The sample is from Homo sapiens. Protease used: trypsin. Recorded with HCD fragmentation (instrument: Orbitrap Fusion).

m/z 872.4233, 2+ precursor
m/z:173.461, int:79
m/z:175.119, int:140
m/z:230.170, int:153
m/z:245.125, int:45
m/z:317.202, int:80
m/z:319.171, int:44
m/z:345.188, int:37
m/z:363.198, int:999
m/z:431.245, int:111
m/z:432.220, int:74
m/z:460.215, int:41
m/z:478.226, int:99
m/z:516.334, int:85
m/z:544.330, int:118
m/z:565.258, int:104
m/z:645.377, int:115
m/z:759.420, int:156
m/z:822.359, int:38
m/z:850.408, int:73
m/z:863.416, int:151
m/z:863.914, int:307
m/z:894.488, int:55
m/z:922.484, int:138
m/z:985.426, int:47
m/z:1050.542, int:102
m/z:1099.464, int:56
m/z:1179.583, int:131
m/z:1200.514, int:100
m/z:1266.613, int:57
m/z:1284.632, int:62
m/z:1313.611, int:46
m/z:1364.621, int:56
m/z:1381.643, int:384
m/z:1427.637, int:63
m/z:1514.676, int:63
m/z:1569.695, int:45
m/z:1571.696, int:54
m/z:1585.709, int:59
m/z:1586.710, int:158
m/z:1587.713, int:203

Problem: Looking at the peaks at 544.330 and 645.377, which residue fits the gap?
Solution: Spacing 101.047 -> threonine (T), residue mass 101.048.

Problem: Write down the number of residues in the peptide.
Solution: The peptide is 13 residues long.

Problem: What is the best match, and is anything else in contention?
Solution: (+229.16)-SNLTNYQESN(+0.98)TSR - near certain, 99%

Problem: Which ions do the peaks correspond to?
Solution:
y1: 175.119
intact tag: 230.170
y2-NH3: 245.125
b1: 317.202
y3-H2O: 345.188
y3: 363.198
b2: 431.245
y4-H2O: 460.215
y4: 478.226
a3: 516.334
b3: 544.330
y5: 565.258
b4: 645.377
b5: 759.420
y7: 822.359
precursor-H2O++: 863.416
precursor-NH3++: 863.914
a6: 894.488
b6: 922.484
y8: 985.426
b7: 1050.542
y9: 1099.464
b8: 1179.583
y10: 1200.514
b9: 1266.613
b10-NH3: 1364.621
b10: 1381.643
y12: 1427.637

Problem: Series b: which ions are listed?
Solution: b1, b2, b3, b4, b5, b6, b7, b8, b9 and b10.

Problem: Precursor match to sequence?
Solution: The error is +2.7 ppm, given a calculated m/z of 872.4210.